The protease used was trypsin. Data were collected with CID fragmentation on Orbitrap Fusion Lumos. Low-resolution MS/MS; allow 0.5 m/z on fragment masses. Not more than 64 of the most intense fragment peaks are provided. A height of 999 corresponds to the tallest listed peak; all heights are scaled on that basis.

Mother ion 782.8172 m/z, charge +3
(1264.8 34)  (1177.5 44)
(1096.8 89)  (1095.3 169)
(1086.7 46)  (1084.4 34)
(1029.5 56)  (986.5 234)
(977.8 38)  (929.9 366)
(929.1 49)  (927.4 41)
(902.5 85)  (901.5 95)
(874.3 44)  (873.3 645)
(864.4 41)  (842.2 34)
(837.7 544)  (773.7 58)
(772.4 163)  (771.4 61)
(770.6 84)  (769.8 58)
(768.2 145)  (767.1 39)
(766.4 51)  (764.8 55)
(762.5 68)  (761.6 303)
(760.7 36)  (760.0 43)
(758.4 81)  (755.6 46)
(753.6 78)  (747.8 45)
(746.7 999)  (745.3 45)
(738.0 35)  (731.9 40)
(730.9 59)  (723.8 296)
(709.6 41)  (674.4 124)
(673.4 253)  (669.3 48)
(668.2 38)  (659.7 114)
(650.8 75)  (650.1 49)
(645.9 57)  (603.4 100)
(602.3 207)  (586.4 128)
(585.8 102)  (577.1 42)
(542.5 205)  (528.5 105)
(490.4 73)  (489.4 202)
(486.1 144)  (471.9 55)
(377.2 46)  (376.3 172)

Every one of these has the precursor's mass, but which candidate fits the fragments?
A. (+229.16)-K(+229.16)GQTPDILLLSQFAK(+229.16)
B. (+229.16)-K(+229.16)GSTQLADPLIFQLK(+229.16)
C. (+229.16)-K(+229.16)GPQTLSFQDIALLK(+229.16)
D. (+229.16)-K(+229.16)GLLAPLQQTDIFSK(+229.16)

Result: C, (+229.16)-K(+229.16)GPQTLSFQDIALLK(+229.16). b and y ion matches: 6 for A, 8 for B, 15 for C and 3 for D.

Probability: 99%
Ions assigned:
* 376.3 = y1
* 377.2 = y1 iso1
* 489.4 = y2
* 490.4 = y2 iso1
* 542.5 = b6 2+
* 585.8 = b7 2+
* 602.3 = y3
* 603.4 = y3 iso1
* 659.7 = b8 2+
* 673.4 = y4
* 674.4 = y4 iso1
* 723.8 = b9 2+
* 772.4 = b10-NH3 2+ or b10-H2O 2+
* 837.7 = b11 2+
* 873.3 = b12 2+
* 901.5 = y6
* 929.9 = b13 2+
* 986.5 = b14 2+
* 1029.5 = y7